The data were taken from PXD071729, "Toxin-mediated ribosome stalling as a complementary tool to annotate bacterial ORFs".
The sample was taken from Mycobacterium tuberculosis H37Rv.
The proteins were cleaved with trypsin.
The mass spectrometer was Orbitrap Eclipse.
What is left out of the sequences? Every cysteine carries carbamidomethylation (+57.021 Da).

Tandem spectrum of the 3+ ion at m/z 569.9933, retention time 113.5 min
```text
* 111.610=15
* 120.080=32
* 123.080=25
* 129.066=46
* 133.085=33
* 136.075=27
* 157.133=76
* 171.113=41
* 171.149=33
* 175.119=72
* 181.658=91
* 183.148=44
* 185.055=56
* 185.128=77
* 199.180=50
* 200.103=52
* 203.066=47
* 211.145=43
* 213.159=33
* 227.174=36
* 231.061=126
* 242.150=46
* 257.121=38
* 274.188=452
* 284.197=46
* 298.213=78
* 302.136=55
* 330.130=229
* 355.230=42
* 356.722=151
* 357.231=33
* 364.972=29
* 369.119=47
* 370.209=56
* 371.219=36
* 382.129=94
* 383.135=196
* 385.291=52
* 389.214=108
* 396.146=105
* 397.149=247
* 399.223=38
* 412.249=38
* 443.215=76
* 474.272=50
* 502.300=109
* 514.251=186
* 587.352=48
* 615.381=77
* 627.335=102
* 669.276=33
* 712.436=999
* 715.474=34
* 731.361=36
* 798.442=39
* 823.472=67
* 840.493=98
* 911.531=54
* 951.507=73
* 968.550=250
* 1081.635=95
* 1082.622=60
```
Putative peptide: DDVLAILGAQPLIDVR
Assignment confidence: near certain, 99%
Also possible: n/a
Chemical formula: C76H130N20O24; Calculated mass: 1706.9567 Da; Error: +0.8 ppm; Intensity explained: 71%; Cleavages seen: 14 of 15; Protein match: Putative thiosulfate sulfurtransferase SseA (sseA, P9WHF7); Organism: Mycobacterium tuberculosis
What each peak is: 129.07 (internal GA), 157.13 (internal LA-CO), 171.11 (internal LG), 175.12 (y1), 183.15 (internal PL-CO), 185.13 (internal LA), 199.18 (internal IL-CO), 200.10 (internal AQ), 203.07 (a2), 211.15 (internal PL), 213.16 (internal VL), 227.17 (internal IL), 231.06 (b2), 242.15 (internal LGA), 274.19 (y2), 284.20 (internal VLA), 298.21 (internal LAI), 302.14 (a3), 330.13 (b3), 356.72 (y6²⁺), 370.21 (internal LGAQ), 389.21 (y3), 399.22 (internal DVLA), 443.22 (b4), 502.30 (y4), 514.25 (b5), 615.38 (y5), 627.34 (b6), 712.44 (y6), 823.47 (y7-NH3), 840.49 (y7), 911.53 (y8), 968.55 (y9), 1081.64 (y10)